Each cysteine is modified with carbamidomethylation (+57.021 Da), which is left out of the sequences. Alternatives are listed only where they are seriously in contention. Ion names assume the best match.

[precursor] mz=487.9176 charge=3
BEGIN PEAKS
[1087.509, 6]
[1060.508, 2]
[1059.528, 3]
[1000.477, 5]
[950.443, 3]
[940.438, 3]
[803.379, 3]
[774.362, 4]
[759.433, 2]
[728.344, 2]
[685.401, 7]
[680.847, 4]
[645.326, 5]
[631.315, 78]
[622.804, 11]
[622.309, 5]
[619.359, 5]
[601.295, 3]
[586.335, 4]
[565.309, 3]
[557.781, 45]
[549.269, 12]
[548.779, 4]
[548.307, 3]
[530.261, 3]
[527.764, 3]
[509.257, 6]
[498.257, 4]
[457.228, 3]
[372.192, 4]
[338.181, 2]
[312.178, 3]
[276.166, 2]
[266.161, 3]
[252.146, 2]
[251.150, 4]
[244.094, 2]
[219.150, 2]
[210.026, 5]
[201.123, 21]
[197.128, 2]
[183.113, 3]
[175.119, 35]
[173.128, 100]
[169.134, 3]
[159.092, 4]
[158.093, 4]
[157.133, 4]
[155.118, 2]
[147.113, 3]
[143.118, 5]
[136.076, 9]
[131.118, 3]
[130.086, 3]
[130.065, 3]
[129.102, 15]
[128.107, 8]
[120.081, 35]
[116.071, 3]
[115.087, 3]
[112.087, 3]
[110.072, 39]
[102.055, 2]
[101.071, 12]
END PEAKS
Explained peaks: 175.119 y1; 312.178 y2; 498.257 y3; 645.326 y4; 774.362 y5; 509.257 y7 2+; 557.781 y8 2+; 372.192 y8 3+; 631.315 y9 2+; 680.847 y10 2+; 201.123 b2; 158.093 y1-NH3; 457.228 y6-NH3 2+; 1000.477 y7-NH3; 548.779 y8-H2O 2+; 549.269 y8-NH3 2+; 622.309 y9-H2O 2+; 622.804 y9-NH3 2+; 183.113 b2-H2O; 173.128 a2; 803.379 int PSREFW; 102.055 E immonium; 110.072 H immonium; 112.087 R-NH3 immonium; 120.081 F immonium; 159.092 W immonium
Best hit: TVFPSREFWHR 0.99
Molecular formula: C69H96N20O16
Theoretical neutral mass: 1460.7313 Da
Error: -0.2 ppm
Share of listed intensity explained: 74%
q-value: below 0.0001
From protein: Large ribosomal subunit protein uL18m (MRPL18, Q9H0U6)
Protein's organism: Homo sapiens
Measured neutral mass: 1460.731 Da

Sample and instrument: Source organism: Homo sapiens. Sample conditions: strain: HEK293T; material: cells; treatment: paclitaxel (mitotic arrest); time: mitosis; medium: DMEM with 10% fetal bovine serum; extract: anti-FLAG immunoprecipitation, in-gel digest. Digestion of the proteins employed trypsin. Spectra were recorded on Q Exactive HF using HCD fragmentation.